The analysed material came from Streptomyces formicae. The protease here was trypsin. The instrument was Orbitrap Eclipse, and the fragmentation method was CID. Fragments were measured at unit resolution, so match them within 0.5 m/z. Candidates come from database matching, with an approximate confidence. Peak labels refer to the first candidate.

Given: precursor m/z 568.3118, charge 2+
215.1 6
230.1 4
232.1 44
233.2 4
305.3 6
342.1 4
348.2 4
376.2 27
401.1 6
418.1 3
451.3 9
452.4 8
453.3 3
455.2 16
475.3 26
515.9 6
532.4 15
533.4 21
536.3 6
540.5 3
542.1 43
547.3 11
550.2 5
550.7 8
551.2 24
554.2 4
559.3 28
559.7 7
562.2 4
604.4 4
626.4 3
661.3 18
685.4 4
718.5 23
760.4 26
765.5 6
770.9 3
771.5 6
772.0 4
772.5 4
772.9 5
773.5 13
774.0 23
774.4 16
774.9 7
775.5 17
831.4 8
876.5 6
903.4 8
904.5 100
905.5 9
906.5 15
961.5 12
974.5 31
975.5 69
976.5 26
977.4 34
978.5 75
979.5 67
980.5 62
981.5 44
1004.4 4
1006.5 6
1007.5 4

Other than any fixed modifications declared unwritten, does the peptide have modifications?
Yes. On the peptide: a TMTpro tag on the N-terminus.

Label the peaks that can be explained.
215.1 = y2-NH3+ | 232.1 = y2+ | 348.2 = a1+ | 376.2 = b1+ | 401.1 = y4-NH3+ | 475.3 = b2+ | 532.4 = b3+ | 559.3 = p-H2O++ | 604.4 = y5+ | 661.3 = y6+ | 718.5 = b4+ | 760.4 = y7+ | 775.5 = b5+ | 876.5 = a6+ | 904.5 = b6+ | 905.5 = b6+ iso1 | 961.5 = b7+

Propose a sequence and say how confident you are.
{"(+304.21)-AVGWGEGR": "almost certain"}